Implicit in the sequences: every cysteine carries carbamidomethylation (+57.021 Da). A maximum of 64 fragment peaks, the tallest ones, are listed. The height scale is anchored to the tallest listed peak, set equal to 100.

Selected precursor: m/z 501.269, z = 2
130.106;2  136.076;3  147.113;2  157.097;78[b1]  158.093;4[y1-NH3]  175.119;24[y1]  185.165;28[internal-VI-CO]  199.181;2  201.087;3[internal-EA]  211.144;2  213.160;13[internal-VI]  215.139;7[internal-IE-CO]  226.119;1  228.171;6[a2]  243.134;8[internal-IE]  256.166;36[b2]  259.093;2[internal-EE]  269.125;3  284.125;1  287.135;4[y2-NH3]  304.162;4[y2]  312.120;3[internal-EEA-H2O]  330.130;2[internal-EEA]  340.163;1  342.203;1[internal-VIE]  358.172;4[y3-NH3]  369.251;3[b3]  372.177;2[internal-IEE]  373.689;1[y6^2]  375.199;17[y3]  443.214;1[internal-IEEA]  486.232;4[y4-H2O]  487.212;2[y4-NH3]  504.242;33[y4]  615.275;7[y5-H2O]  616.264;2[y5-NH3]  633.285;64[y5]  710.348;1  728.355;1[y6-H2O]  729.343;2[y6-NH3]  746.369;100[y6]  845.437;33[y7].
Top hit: (carb)-LVIEEAER
How sure: fairly high, 85%
Not ruled out: something else [very low, 15%]
Modifications: carbamylation on the N-terminus
Theoretical neutral mass: 1000.5189 Da
Backbone bonds with an ion: 7 of 7
Residues the ladder does not order: none

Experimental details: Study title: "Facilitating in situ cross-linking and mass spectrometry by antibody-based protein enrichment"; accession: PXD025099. The biological source of the sample is Homo sapiens. The study tests whether antibody-based enrichment after in situ cross-linking of living cells raises the number of cross-links identified on a target protein and its interactors. Here cell lysates were immunoprecipitated with an antibody against the CCT chaperonin, after no cross-linking, formaldehyde cross-linking or DSS cross-linking. Experimental condition: treatment: no cross-linker; extract: anti-CCT antibody immunoprecipitation. Digestion: trypsin. The mass spectrometer used was Q Exactive HF, with HCD as the fragmentation method.